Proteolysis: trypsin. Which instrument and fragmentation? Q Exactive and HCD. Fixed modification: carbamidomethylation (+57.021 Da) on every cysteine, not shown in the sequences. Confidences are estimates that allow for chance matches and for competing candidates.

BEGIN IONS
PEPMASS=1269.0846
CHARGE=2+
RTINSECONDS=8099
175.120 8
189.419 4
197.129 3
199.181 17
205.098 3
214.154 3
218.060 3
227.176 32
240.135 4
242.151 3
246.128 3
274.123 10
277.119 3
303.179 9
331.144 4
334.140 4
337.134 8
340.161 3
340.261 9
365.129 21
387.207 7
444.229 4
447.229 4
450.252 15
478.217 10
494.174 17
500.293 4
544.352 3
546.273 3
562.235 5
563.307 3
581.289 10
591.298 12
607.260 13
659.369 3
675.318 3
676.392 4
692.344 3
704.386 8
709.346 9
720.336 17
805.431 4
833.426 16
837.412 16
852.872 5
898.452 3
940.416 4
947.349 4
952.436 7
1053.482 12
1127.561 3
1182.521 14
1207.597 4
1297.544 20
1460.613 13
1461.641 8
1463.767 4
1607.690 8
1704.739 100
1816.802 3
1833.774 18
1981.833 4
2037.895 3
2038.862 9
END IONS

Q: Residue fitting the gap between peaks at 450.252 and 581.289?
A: That is a gap of 131.037, so it matches methionine (M) (residue mass 131.040).

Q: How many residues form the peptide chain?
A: Length: 20 residues.

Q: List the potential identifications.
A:
1. ILLCGFEPFYDETDQQMFQR [confident]

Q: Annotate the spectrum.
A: 175.120 (y1) | 199.181 (a2) | 205.098 (internal-GF) | 218.060 (internal-CG) | 227.176 (b2) | 246.128 (internal-LC-CO) | 274.123 (internal-LC) | 277.119 (internal-FE) | 303.179 (y2) | 331.144 (internal-LCG) | 334.140 (internal-GFE) | 340.261 (b3) | 365.129 (internal-CGF) | 387.207 (internal-LLC) | 444.229 (internal-LLCG) | 450.252 (y3) | 478.217 (internal-LCGF) | 494.174 (internal-CGFE) | 500.293 (b4) | 581.289 (y4) | 676.392 (a6) | 704.386 (b6) | 709.346 (y5) | 805.431 (a7) | 833.426 (b7) | 837.412 (y6) | 852.872 (y13^2) | 952.436 (y7) | 1053.482 (y8) | 1182.521 (y9) | 1297.544 (y10) | 1460.613 (y11) | 1607.690 (y12) | 1704.739 (y13) | 1833.774 (y14) | 2037.895 (y16)

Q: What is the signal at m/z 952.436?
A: m/z 952.436 corresponds to y7, i.e. the last 7 residues (DQQMFQR), charge 1+.

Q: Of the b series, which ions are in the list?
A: b2, b3, b4, b6 and b7.